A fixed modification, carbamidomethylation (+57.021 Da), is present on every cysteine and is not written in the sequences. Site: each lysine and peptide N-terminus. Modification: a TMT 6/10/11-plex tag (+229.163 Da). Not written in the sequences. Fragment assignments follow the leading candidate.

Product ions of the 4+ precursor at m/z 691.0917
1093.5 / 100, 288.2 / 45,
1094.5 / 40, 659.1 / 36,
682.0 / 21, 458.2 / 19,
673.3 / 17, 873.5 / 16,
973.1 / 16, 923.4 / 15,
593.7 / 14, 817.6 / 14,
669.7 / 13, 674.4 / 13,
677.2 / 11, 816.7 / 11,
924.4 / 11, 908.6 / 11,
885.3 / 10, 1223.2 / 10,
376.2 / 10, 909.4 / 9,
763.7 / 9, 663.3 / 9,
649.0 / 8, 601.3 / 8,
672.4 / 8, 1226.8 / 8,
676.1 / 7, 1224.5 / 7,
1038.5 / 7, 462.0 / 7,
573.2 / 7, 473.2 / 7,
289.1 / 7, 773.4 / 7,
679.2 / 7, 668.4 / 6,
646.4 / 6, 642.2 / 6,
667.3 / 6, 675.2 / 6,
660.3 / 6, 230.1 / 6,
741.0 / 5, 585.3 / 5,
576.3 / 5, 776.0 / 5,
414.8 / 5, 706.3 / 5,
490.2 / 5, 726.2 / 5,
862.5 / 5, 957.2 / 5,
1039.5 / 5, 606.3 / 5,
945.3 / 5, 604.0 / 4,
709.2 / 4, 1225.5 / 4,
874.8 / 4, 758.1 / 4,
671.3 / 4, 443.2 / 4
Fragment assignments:
| m/z | ion |
|---|---|
| 376.2 | y4 |
| 576.3 | y6 |
| 677.2 | y7 |
| 773.4 | y14++ |
| 816.7 | y15++ |
| 873.5 | y16++ |
| 909.4 | y17++ |
| 973.1 | y19++ |
| 601.3 | b5 |
| 1093.5 | b20++ |
What it could be: {"GGSGLN(deam)TGAALSYVHANHFTEAGGSR": "95%"}
PTMs: deamidation on N6 | Elemental formula: C115[13C]4H182N35[15N]O40 | Precursor mass error: -1.5 ppm | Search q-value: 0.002 | Precursor neutral mass: 2760.338 Da | Residues the ladder does not order: G1-L5, N6-T7, G8-A9, Y13-F19, E21-A22, G23-R26

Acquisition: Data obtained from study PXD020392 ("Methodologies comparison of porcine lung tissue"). Biological source: Sus scrofa domesticus. Conditions of this sample: material: lung tissue; tmt mix: control and hydrogen sulfide inhalation lung samples; fraction: fraction 4. Digestion of the proteins employed trypsin. MS instrument: Orbitrap Fusion Lumos | fragmentation: CID. Expect fragment mass errors of up to 0.5 m/z.